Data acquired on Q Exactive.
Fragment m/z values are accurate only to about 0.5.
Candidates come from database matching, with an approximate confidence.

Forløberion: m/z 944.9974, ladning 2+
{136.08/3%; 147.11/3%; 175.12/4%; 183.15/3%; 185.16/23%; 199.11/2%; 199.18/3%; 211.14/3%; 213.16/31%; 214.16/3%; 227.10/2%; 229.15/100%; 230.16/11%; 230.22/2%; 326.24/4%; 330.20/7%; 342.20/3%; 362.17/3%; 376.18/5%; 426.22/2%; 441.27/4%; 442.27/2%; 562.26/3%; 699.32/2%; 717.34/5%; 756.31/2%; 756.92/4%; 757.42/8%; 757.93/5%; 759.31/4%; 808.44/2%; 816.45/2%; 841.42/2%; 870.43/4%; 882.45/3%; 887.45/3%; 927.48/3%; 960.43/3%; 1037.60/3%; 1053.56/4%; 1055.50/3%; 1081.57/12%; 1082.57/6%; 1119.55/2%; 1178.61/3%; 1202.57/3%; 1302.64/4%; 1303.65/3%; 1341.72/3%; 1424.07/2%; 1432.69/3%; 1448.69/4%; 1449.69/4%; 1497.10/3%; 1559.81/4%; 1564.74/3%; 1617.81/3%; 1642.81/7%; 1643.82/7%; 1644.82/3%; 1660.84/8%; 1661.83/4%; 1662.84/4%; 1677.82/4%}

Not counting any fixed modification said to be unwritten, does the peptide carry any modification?
Yes. Modification entry: oxidation on M5.

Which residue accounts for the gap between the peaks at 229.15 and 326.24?
The spacing of 97.09 matches proline (P), whose residue mass is 97.05.

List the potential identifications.
DIPNM(ox)LDVLKDMNKVK
P(correct): 0.90
Other candidates: DIPNMLDVLKDM(ox)NKVK 0.10

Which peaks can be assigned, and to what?
y1 (147.11), b2-H2O (211.14), b2 (229.15), b3 (326.24), y6-NH3 (717.34), y15 2+ (887.45), y11 (1302.64), y11 M+1 (1303.65), y12-NH3 (1432.69), y12 (1449.69), y14-H2O (1642.81), y14 (1660.84), y14 M+1 (1661.83)